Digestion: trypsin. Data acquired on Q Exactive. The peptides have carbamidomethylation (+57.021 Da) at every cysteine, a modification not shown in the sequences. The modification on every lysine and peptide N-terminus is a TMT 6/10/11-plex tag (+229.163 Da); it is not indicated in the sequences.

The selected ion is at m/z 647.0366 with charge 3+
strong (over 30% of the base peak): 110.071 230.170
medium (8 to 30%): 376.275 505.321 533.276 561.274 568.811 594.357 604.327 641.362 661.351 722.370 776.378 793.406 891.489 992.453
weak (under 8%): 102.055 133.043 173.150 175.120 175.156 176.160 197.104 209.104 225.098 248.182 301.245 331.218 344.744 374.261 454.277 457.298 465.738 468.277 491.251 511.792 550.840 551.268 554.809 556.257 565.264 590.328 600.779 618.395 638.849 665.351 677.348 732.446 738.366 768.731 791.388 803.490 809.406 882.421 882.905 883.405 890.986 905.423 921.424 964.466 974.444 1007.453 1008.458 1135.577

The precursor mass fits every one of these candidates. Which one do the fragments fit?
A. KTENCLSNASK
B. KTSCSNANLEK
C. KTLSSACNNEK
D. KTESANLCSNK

Option B.

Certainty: high
Fragment ions:
376.275  y1+
505.321  y2+
618.395  y3+
732.446  y4+
803.490  y5+
344.744  b2++
468.277  b4++
511.792  b5++
568.811  b6++
604.327  b7++
661.351  b8++
641.362  precursor-NH3+++
102.055  immonium E
133.043  immonium C(cam)
230.170  cleaved tag